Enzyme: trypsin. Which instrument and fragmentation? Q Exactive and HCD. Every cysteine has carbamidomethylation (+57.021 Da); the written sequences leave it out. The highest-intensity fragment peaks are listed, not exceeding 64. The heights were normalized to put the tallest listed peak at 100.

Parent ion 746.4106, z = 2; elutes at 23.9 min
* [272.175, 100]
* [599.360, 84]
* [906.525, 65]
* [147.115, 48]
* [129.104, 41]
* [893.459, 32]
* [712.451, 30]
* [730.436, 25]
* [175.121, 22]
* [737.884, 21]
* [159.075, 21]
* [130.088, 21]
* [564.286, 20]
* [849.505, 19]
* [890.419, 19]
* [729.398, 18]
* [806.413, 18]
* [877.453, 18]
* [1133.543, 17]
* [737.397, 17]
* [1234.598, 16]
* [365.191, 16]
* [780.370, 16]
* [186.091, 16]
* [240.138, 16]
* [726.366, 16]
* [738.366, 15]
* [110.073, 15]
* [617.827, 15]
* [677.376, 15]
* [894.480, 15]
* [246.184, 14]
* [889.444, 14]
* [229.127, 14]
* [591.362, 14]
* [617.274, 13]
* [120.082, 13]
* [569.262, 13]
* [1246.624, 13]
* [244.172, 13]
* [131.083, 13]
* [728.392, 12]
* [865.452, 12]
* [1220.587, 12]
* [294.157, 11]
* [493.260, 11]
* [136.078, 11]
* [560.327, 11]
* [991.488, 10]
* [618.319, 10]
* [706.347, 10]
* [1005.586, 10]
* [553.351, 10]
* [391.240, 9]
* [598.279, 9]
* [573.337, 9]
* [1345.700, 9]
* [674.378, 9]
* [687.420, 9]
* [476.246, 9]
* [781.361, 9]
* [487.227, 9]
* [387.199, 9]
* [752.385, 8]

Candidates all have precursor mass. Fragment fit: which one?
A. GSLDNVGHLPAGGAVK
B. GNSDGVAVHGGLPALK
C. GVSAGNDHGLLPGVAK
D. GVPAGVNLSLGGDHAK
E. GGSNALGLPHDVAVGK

GSLDNVGHLPAGGAVK, labeled A. Matched b and y ions stand at 13 for A, 2 for B, 2 for C, 2 for D and 2 for E.

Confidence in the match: very strong
Peak labels:
mz,ion
599.360,y7
906.525,y10
147.115,y1
129.104,y1-H2O
893.459,b9
712.451,y8
737.884,parent-NH3++
130.088,y1-NH3
849.505,y9
737.397,parent-H2O++
780.370,b8
186.091,AGG internal
240.138,b3-H2O
110.073,imm. H
617.827,y13++
246.184,y2
569.262,b6-NH3
1246.624,b14
294.157,VGH internal
560.327,y12++
1005.586,y11
1345.700,b15
674.378,y14++
487.227,b5